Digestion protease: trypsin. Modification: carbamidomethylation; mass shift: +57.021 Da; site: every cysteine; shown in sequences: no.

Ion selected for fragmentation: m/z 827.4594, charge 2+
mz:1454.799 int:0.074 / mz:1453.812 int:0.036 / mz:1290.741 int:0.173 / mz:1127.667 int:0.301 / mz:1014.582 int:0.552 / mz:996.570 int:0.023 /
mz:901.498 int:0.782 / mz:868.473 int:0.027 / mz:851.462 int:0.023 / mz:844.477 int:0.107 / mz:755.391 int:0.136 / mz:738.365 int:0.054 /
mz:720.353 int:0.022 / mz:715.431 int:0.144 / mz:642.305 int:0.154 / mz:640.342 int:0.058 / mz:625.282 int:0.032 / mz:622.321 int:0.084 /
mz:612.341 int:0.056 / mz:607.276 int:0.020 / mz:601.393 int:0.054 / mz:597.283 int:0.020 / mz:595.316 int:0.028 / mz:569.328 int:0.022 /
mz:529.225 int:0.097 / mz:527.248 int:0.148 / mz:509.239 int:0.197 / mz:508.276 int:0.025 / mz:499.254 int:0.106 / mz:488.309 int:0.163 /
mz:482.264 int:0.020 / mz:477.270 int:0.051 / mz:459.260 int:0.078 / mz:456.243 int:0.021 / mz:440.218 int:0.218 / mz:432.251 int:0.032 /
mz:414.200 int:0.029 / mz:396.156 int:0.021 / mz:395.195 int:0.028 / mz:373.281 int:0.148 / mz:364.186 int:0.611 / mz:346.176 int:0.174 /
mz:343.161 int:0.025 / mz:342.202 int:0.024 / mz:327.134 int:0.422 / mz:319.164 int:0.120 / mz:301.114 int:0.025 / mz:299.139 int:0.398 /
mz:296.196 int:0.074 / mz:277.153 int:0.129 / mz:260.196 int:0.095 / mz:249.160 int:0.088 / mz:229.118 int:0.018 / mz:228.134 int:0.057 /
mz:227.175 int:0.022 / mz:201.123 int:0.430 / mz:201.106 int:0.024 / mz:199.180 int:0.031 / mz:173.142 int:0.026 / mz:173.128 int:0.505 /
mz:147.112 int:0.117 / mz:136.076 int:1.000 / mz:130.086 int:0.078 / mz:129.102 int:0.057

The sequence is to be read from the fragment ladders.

The uncharged mass of the precursor at m/z 827.4594 (2+) is 1652.904 Da.

y series, C-terminal residue first, counted from water plus a proton (19.018):
y1 147.112: +128.094 = K
y2 260.196: +113.084 = L/I
y3 373.281: +113.085 = L/I
y4 488.309: +115.028 = D
y5 601.393: +113.084 = L/I
y6 715.431: +114.038 = N
y7 844.477: +129.046 = E
y8 901.498: +57.021 = G
y9 1014.582: +113.084 = L/I
y10 1127.667: +113.085 = L/I
y11 1290.741: +163.074 = Y
y12 1453.812: +163.071 = Y
Gap between the last y ion and the whole peptide (MH+): 200.10 = a gap that could be A + E, or L/I + S, or T + V

The b series goes from the N-terminus, and its starting value is a proton (1.007):
b2 201.123: +200.116 = a gap that could be L/I + S, or T + V
b3 364.186: +163.063 = Y
b4 527.248: +163.062 = Y
b5 640.342: +113.094 = L/I

Combined: [gap 200.116]YYLLGENLDLLK. These steps give only the mass of each gap. L stands for leucine or isoleucine, which have the same mass.

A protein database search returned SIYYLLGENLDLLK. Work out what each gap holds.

200.116: SI, 200.116 by calculation
Its calculated mass is 1652.903 Da, and the precursor gives 1652.904.

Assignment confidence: 99%
Peak labels: 129.102 y(1)-H2O+, 130.086 y(1)-NH3+, 136.076 imm Y, 147.112 y(1)+, 173.128 a(2)+, 199.180 int. LL-CO, 201.123 b(2)+, 227.175 int. LL, 228.134 int. NL, 229.118 int. LD, 249.160 int. IY-CO, 260.196 y(2)+, 277.153 int. IY, 299.139 int. YY-CO, 301.114 int. GEN, 327.134 int. YY, 342.202 int. LDL, 343.161 int. NLD, 346.176 b(3)-H2O+, 364.186 b(3)+, 373.281 y(3)+, 414.200 int. LGEN, 440.218 int. IYY, 456.243 int. NLDL, 488.309 y(4)+, 499.254 a(4)+, 509.239 b(4)-H2O+, 527.248 b(4)+, 601.393 y(5)+, 612.341 a(5)+, 622.321 b(5)-H2O+, 640.342 b(5)+, 715.431 y(6)+, 844.477 y(7)+, 901.498 y(8)+, 996.570 y(9)-H2O+, 1014.582 y(9)+, 1127.667 y(10)+, 1290.741 y(11)+, 1453.812 y(12)+